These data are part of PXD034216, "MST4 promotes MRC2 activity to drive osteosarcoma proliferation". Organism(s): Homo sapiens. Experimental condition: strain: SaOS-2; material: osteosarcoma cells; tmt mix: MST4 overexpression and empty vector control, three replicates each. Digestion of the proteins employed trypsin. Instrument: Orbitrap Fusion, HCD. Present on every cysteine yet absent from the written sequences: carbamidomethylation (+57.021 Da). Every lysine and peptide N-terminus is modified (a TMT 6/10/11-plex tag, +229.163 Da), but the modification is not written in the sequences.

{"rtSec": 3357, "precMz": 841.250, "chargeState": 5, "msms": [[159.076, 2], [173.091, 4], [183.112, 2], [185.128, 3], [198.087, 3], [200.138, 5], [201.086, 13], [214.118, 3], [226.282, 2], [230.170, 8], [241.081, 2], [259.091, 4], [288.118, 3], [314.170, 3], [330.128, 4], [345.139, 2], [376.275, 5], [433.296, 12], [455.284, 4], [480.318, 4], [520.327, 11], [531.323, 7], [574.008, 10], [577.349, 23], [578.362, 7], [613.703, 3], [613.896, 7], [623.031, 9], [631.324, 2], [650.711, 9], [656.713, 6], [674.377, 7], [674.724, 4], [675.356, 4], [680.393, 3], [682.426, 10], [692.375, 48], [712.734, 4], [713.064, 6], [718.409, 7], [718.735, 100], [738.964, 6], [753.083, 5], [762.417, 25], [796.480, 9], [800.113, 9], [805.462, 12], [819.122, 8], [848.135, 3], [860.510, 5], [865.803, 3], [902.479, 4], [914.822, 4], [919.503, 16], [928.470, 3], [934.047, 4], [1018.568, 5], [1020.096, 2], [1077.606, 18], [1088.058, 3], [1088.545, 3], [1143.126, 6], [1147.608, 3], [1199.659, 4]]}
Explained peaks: 159.076 is int(GT) | 173.091 is int(TA) | 185.128 is int(LA) | 201.086 is int(AE) | 214.118 is int(VN) | 230.170 is whole tag | 241.081 is int(EE-H2O) | 259.091 is int(EE) | 288.118 is int(TAD) | 314.170 is int(AEL) | 330.128 is int(AEE) | 345.139 is int(GSAE) | 376.275 is y_1 | 433.296 is y_2 | 455.284 is b_9^3+ | 480.318 is b_5^2+ | 520.327 is y_3 | 531.323 is b_11^3+ | 574.008 is b_12^3+ | 577.349 is y_4 | 613.896 is b_8^2+ | 623.031 is b_13^3+ | 656.713 is b_14^3+ | 675.356 is y_5-NH3 | 680.393 is b_15^3+ | 682.426 is b_9^2+ | 692.375 is y_5 | 718.735 is b_16^3+ | 738.964 is b_10^2+ | 762.417 is b_17^3+ | 796.480 is b_11^2+ | 800.113 is b_18^3+ | 805.462 is y_6 | 819.122 is b_19^3+ | 848.135 is b_20^3+ | 860.510 is b_12^2+ | 902.479 is y_7-NH3 | 914.822 is b_22^3+ | 919.503 is y_7 | 934.047 is b_13^2+ | 1018.568 is y_8 | 1020.096 is b_15^2+ | 1077.606 is b_16^2+ | 1143.126 is b_17^2+ | 1147.608 is y_9 | 1199.659 is b_18^2+
Best match: TIGTKPVAHIDQFTADMLGSAELAEEVNLN[Deamidated]GSGK, probability 0.99
Chemical formula: C175[13C]12H304N43[15N]3O60S
Monoisotopic mass: 4201.2185 Da
Explained intensity: 85%
Bonds covered: 24 of 33
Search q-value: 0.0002
Protein match: T-complex protein 1 subunit delta (CCT4, P50991)
Residues: 339-372
Protein's organism: Homo sapiens
Measured neutral mass: 4201.214 Da
Residues the ladder does not order: T1-K5, P6-A8, A21-E22, L23-E25